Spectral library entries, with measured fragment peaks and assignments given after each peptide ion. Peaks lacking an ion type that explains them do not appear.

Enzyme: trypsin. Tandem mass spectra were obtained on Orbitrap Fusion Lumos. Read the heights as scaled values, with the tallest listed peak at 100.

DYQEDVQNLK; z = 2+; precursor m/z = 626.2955
129.102 = 32% (y1-18), 130.086 = 10% (y1-17), 136.076 = 51% (imm. Y), 147.113 = 20% (y1), 251.103 = 100% (a2), 279.098 = 14% (b2), 374.240 = 17% (y3), 485.274 = 11% (y4-17),
502.300 = 16% (y4), 601.367 = 19% (y5), 716.391 = 35% (y6), 845.436 = 52% (y7), 955.491 = 35% (y8-18), 956.465 = 36% (y8-17), 973.490 = 18% (y8)
How sure: almost certain

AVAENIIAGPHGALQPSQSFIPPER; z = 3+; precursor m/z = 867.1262
171.112 = 26% (b2), 173.092 = 6% (int. AE-28), 175.118 = 12% (y1), 201.087 = 9% (int. AE), 226.119 = 6% (int. QP), 242.149 = 11% (b3), 363.178 = 7% (int. AGPH), 401.216 = 10% (y3),
481.240 = 25% (y4-17), 498.265 = 80% (y4), 604.320 = 22% (int. PHGALQ), 611.344 = 9% (y5), 660.329 = 8% (int. PSQSFI), 758.424 = 9% (y6), 845.445 = 20% (y7), 1060.547 = 10% (y9),
1157.590 = 100% (y10), 1285.657 = 34% (y11), 1526.791 = 27% (y14)
How sure: almost certain